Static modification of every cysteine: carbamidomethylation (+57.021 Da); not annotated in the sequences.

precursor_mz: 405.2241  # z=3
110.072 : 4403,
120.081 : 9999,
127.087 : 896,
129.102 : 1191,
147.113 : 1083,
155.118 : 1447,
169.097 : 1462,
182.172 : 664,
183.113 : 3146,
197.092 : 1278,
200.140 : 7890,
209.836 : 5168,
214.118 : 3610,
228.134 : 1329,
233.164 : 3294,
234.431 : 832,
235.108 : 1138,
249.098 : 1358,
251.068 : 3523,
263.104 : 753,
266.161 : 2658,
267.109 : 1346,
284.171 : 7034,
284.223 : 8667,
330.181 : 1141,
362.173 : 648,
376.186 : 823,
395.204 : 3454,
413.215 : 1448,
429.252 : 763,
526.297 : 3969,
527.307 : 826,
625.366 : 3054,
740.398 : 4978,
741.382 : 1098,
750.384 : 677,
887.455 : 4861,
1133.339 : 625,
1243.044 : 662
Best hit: VNLFDVIEHK
Reliability: near certain
Runners-up: none
Molecular formula: C56H88N14O16 | Calculated mass: 1212.6503 Da | Error: +0.2 ppm | Matched intensity: 66% | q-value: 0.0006 | Source protein: Oxidoreductase (CD630_16230, Q186H7) | Residues: 289-298 | Observed mass: 1212.650 Da
Peak identities: 147.113 (y1); 284.171 (y2); 413.215 (y3); 526.297 (y4); 625.366 (y5); 740.398 (y6); 887.455 (y7); 214.118 (b2); 129.102 (y1-H2O); 266.161 (y2-H2O); 395.204 (y3-H2O); 197.092 (b2-NH3); 200.140 (internal-NL-CO); 228.134 (internal-NL); 235.108 (internal-FD-CO); 249.098 (internal-EH-H2O); 263.104 (internal-FD); 267.109 (internal-EH); 362.173 (internal-FDV); 376.186 (internal-LFD); 110.072 (immonium H); 120.081 (immonium F)

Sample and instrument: Sample: Clostridioides difficile 630. Experimental condition: strain: 630; material: spores; extract: total spore proteins, urea 8 M. The digesting enzyme was trypsin. Fragmentation: HCD; instrument: Q Exactive HF.